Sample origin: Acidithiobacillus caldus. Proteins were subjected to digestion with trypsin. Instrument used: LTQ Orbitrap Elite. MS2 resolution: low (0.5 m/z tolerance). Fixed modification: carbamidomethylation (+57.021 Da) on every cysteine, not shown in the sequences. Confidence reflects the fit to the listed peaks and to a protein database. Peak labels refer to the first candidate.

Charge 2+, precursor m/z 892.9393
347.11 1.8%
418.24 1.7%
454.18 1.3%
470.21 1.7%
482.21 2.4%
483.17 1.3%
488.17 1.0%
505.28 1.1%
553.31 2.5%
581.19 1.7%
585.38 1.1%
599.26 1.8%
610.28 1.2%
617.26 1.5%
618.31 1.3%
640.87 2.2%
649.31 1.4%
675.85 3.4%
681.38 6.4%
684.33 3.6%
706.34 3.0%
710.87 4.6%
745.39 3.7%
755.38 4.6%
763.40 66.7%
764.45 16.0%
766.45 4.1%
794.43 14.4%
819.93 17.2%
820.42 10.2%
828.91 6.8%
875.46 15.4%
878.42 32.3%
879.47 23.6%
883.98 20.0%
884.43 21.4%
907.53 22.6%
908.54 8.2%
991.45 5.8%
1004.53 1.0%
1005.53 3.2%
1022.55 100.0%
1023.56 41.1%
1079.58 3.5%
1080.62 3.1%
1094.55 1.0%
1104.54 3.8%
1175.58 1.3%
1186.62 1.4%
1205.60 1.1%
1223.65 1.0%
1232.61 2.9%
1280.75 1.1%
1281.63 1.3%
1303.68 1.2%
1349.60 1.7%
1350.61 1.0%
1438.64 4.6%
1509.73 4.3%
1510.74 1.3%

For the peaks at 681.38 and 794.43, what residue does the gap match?
gap=113.05; residue=leucine or isoleucine (L/I); residue mass=113.08

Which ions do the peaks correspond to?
{"418.24": "y4", "482.21": "b4", "505.28": "y5", "553.31": "b5", "640.87": "b14^2+", "649.31": "y7", "681.38": "b7", "684.33": "b15^2+", "706.34": "y8", "745.39": "y9-H2O", "755.38": "b17^2+", "763.40": "y9", "764.45": "y9 isotope", "766.45": "a8", "794.43": "b8", "819.93": "b18^2+", "878.42": "y10", "883.98": "precursor-H2O^2+", "907.53": "b9", "908.54": "b9 isotope", "991.45": "y11", "1005.53": "b10-NH3", "1022.55": "b10", "1023.56": "b10 isotope", "1079.58": "b11", "1104.54": "y12", "1223.65": "b13", "1232.61": "y14", "1438.64": "b16", "1509.73": "b17", "1510.74": "b17 isotope"}

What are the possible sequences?
RMGHAGAIIDGGSGSAAEK
Match confidence: 0.99
Also possible: none found

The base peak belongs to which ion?
m/z 1022.55 is b10: the first 10 residues (RMGHAGAIID), charge 1+.

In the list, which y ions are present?
y4, y5, y7, y8, y9, y10, y11, y12 and y14.